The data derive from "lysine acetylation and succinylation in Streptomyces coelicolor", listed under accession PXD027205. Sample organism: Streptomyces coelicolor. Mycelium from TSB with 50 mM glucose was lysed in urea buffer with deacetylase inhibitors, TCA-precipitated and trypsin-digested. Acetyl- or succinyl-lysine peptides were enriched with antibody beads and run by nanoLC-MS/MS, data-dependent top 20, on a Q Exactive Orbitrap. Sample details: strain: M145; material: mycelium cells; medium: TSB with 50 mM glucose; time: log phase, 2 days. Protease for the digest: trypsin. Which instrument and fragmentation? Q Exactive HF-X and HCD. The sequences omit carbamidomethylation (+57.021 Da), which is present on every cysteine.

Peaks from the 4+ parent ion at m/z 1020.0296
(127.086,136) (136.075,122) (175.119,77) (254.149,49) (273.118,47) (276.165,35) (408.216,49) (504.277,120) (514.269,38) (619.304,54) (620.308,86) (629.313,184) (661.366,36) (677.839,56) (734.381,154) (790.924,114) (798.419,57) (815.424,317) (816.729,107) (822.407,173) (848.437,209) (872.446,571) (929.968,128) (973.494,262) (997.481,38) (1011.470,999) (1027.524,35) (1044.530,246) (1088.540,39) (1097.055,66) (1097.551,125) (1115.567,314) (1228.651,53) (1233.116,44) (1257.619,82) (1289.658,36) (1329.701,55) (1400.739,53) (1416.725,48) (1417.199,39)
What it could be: {"RLEVYHTQTEPIIDYYK(carb)SQGLVATIAATGPVDEVTR": "90%"}
Modifications: carbamylation on K17; Formula: C181H286N48O59; Calculated mass: 4076.0855 Da; Precursor error: +0.9 ppm; Intensity explained: 76%; Protein match: Adenylate kinase (adk, P43414); Protein's organism: Streptomyces coelicolor; Residues the ladder does not order: R1-Y5, T7-Q8, T9-E10, Y16-K17, S18-G20, P30-V31, E33-V34
What each peak is: 127.086 -> b(2)-NH3++, 136.075 -> Y immonium, 175.119 -> y(1), 254.149 -> internal GPV, 273.118 -> internal SQG, 276.165 -> y(2), 408.216 -> y(7)++, 504.277 -> y(4), 514.269 -> b(8)++, 619.304 -> y(5), 629.313 -> b(10)++, 661.366 -> b(5), 677.839 -> b(11)++, 734.381 -> b(12)++, 790.924 -> b(13)++, 798.419 -> b(6), 815.424 -> y(7), 822.407 -> b(20)+++, 848.437 -> b(14)++, 872.446 -> y(8), 929.968 -> b(15)++, 973.494 -> y(9), 1027.524 -> b(8), 1044.530 -> y(10), 1088.540 -> b(17)-NH3++, 1097.055 -> b(17)++, 1097.551 -> y(11)-H2O, 1115.567 -> y(11), 1228.651 -> y(12), 1233.116 -> b(20)++, 1257.619 -> b(10), 1289.658 -> b(21)++, 1329.701 -> y(13), 1400.739 -> y(14)